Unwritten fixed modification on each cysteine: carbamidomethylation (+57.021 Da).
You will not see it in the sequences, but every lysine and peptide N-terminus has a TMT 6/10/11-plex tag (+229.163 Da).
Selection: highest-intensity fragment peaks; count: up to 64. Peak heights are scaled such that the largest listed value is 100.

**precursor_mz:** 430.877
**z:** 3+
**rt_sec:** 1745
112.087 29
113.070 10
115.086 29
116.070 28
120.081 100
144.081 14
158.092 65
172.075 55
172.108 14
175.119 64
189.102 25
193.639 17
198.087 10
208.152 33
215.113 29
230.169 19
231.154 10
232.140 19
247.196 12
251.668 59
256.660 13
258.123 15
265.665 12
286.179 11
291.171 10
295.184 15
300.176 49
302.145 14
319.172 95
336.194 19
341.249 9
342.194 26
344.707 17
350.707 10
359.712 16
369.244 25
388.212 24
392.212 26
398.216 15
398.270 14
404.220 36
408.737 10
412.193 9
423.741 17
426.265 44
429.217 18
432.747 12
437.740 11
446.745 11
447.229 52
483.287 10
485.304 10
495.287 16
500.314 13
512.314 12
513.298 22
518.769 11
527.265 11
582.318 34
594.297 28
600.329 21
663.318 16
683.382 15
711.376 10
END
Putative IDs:
1. RGSS[Phospho]FQSGR [strong]
2. RGS[Phospho]SFQSGR [very weak]
The doubt is over which residue is modified.
Mods: phosphorylation on S4; Formula: C47[13C]4H85N17[15N]O19P; Theoretical neutral mass: 1289.6081 Da; Matched intensity: 49%; Taxon: Homo sapiens; Order not fixed by the main ion series: G2-S3
Fragment annotation (best match): 120.081 immonium F, 319.172 y3, 158.092 y1-NH3, 175.119 y1, 447.229 y4, 300.176 b4-H3PO4++, 426.265 b2-NH3, 215.113 y2-NH3, 112.087 immonium R-NH3, 594.297 y5, 513.298 b3-NH3, 232.140 y2, 230.169 tag ion, 429.217 y4-H2O, 193.639 b1++, 663.318 y6-H3PO4, 398.216 precursor-H3PO4+++, 302.145 y3-NH3, 256.660 b3-H2O++, 512.314 b3-H2O, 265.665 b3++, 437.740 b6-H3PO4++

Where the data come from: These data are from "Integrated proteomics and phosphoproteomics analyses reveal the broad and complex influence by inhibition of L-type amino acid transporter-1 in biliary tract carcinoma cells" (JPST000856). The material is from Homo sapiens. Recorded for this sample: strain: KKU-213; material: biliary tract cancer cells; extract: IMAC phosphopeptide enrichment. Digestion: trypsin. Acquired on Q Exactive.